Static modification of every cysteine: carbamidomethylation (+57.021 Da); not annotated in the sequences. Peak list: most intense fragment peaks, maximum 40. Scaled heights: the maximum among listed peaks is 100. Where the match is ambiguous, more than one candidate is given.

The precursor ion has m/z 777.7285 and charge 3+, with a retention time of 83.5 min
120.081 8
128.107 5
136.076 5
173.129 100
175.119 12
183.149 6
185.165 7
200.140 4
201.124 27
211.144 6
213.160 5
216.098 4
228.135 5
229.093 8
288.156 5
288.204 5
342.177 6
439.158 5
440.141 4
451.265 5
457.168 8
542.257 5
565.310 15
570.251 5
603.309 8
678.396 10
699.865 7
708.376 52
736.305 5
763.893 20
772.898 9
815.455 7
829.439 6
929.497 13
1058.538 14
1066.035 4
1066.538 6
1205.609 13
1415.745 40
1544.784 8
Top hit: SISGTNNLEPLFENHINYLR, probability 0.99
Modified residues: none
Precursor error: -0.8 ppm
Bond coverage: 14 of 19
Taxon: Homo sapiens
Marked peaks: {"120.081": "F immonium", "136.076": "Y immonium", "173.129": "a2", "175.119": "y1", "183.149": "int PL-28", "200.140": "int NL-28", "201.124": "b2", "211.144": "int PL", "216.098": "int TN", "228.135": "int NL", "229.093": "int NN", "288.156": "b3", "288.204": "y2", "342.177": "int NNL", "451.265": "y3", "542.257": "b6-18", "565.310": "y4", "603.309": "y9(2+)", "678.396": "y5", "699.865": "y11-17(2+)", "708.376": "y11(2+)", "763.893": "y12-18(2+)", "772.898": "y12(2+)", "815.455": "y6", "829.439": "y13(2+)", "929.497": "y7", "1058.538": "y8", "1066.035": "y18(2+)", "1066.538": "y18(2+) isotope", "1205.609": "y9", "1415.745": "y11", "1544.784": "y12"}

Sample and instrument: The origin of the sample is Homo sapiens. Sample conditions: material: saliva; clinical group: healthy; fraction: 3. Ions fragmented via HCD.